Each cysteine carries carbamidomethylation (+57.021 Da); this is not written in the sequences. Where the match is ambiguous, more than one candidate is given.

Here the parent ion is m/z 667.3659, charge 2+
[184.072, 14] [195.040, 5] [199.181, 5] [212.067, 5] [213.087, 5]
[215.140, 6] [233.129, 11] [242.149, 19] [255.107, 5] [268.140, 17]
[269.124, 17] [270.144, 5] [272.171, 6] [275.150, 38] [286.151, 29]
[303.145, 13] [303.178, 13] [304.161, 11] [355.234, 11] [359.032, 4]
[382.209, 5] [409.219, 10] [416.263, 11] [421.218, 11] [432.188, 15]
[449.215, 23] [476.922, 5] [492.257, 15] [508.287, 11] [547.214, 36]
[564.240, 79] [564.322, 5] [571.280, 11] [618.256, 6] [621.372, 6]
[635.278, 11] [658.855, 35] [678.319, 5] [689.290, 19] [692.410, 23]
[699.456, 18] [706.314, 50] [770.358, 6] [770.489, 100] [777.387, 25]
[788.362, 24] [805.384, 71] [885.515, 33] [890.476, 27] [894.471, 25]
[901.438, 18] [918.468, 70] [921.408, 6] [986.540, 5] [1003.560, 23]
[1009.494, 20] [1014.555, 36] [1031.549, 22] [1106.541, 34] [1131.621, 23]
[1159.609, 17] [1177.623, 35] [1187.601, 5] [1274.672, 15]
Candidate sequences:
* RYEDAAVLIQR (99%)
Mods: none
Backbone bonds with an ion: 10 of 10
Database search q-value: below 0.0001
Protein's organism: Leishmania mexicana
Neutral mass: 1332.717 Da
Explained peaks: 303.178 [y2], 416.263 [y3], 699.456 [y6], 770.489 [y7], 885.515 [y8], 1014.555 [y9], 1177.623 [y10], 449.215 [b3], 564.240 [b4], 635.278 [b5], 706.314 [b6], 805.384 [b7], 918.468 [b8], 1031.549 [b9], 1159.609 [b10], 286.151 [y2-NH3], 303.145 [b2-NH3], 432.188 [b3-NH3], 547.214 [b4-NH3], 618.256 [b5-NH3], 689.290 [b6-NH3], 788.362 [b7-NH3], 901.438 [b8-NH3], 421.218 [a3], 678.319 [a6], 777.387 [a7], 890.476 [a8], 1003.560 [a9], 1131.621 [a10], 658.855 [precursor-NH3^2], 242.149 [int. IQ], 355.234 [int. LIQ]
Probably co-isolated: NNPDSDALVAYR (2+), giving 409.219 [y3], 508.287 [y4], 621.372 [y5], 692.410 [y6], 894.471 [y8], 1009.494 [y9], 1106.541 [y10]

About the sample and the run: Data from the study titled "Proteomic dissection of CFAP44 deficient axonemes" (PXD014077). The analysed material came from Leishmania mexicana MHOM/GT/2001/U1103. Sample conditions: strain: MHOM/GT/2001/U1103 Cas9 T7; material: flagellar skeletons (axonemes) of promastigotes; genotype: parental (Cas9 T7); extract: detergent- and salt-insoluble flagellar skeleton fraction. The peptides come from proteins digested with trypsin. Fragmentation: HCD; instrument: Q Exactive.